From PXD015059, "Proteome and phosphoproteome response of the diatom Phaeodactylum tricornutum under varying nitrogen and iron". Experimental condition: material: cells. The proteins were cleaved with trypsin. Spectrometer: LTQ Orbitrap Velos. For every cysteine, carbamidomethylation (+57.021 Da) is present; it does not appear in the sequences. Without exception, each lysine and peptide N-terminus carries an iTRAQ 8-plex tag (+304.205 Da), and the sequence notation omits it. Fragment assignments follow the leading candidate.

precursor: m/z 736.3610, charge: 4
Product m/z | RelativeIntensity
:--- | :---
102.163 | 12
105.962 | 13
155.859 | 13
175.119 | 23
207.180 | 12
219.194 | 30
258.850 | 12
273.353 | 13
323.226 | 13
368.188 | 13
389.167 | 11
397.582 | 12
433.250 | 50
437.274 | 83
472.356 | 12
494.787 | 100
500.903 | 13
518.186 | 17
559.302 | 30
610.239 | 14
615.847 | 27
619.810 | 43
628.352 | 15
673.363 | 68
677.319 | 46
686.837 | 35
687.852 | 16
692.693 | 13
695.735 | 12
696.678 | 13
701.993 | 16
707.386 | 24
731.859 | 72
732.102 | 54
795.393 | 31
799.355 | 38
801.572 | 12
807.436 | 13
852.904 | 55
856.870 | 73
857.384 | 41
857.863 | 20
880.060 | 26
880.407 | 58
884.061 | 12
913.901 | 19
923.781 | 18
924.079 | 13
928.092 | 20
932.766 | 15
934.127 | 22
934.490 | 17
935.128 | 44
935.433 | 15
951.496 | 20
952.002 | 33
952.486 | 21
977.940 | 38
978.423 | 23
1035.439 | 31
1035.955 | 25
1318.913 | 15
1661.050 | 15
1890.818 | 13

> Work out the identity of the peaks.
y1 (175.12), y4²⁺ (433.25), y7²⁺ (619.81), y8²⁺ (677.32), y10²⁺ (799.36), y11²⁺ (856.87), y13²⁺ (977.94), y14²⁺ (1035.44), b3²⁺ (323.23), b5²⁺ (437.27), b6²⁺ (494.79), b7²⁺ (559.30), b8²⁺ (615.85), b9²⁺ (673.36), b11²⁺ (795.39), b12²⁺ (852.90), parent-H2O⁴⁺ (731.86), parent-NH3⁴⁺ (732.10)

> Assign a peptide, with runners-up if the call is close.
RLAIDDELDEDDEEDEKER
Certainty: 99%

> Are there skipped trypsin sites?
Cleavage did not occur after R1 and K17; the total is 2.